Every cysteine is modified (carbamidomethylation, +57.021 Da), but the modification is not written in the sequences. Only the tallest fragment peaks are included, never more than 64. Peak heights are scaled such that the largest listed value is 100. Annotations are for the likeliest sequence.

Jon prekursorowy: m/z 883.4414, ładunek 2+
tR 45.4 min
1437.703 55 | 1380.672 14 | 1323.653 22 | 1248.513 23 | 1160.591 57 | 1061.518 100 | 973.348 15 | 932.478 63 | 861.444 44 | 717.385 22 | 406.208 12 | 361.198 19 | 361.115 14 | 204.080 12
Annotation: y11 at 1061.518, y10 at 932.478, y12 at 1160.591, y15 at 1437.703, y9 at 861.444, y7 at 717.385, y13 at 1323.653, y14 at 1380.672, y4 at 406.208
Top hit: VTQGGYVEAGSPTLGSSR
Probability: 99%
Chemical formula: C74H120N22O28 | Calculated mass: 1764.8642 Da | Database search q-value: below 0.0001 | From protein: Golgi SNAP receptor complex member 1 (LOC101247066, A0A3Q7EK19) | Residues: 43-60

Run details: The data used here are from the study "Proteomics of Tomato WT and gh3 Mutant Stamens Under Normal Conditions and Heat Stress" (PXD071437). This sample is of Solanum lycopersicum origin. Digestion protease: trypsin. Tandem mass spectra were obtained on Q Exactive.